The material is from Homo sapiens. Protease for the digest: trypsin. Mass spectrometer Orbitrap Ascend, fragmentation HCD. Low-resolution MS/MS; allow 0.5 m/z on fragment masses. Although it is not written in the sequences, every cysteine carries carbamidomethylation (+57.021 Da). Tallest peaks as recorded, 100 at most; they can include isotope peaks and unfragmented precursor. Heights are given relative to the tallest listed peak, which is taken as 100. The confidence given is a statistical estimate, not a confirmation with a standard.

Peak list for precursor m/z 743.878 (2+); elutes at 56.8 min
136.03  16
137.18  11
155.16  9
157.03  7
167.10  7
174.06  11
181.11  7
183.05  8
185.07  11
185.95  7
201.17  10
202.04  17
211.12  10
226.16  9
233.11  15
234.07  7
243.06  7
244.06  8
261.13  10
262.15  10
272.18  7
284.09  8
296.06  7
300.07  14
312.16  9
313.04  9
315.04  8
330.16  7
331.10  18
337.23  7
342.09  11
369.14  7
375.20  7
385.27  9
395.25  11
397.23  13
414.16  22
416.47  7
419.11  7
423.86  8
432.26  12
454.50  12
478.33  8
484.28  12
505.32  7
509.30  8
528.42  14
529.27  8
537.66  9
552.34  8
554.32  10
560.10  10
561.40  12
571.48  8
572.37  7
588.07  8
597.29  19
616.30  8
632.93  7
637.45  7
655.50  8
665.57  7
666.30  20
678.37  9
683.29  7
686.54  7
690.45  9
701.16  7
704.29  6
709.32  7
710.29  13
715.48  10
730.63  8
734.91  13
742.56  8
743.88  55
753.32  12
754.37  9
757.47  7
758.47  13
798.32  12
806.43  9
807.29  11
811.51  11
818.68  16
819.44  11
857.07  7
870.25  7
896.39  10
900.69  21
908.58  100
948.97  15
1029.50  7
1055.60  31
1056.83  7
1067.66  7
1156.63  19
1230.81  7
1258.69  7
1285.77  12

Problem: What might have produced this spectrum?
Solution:
1. NSETFPTILEEAK(+8) [0.99]

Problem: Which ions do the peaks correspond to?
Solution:
155.16  y1
226.16  y2
484.28  y4
597.29  y5
710.29  y6
811.51  y7
908.58  y8
1055.60  y9
528.42  y9++
1156.63  y10
1285.77  y11
202.04  b2
331.10  b3
432.26  b4
337.23  y3-H2O
185.07  b2-NH3
414.16  b4-H2O
174.06  a2
734.91  p-H2O++

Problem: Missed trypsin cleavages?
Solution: Zero missed sites.

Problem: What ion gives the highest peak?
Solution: The peak at m/z 908.58 belongs to y8, i.e. the last 8 residues (PTILEEAK), charge 1+.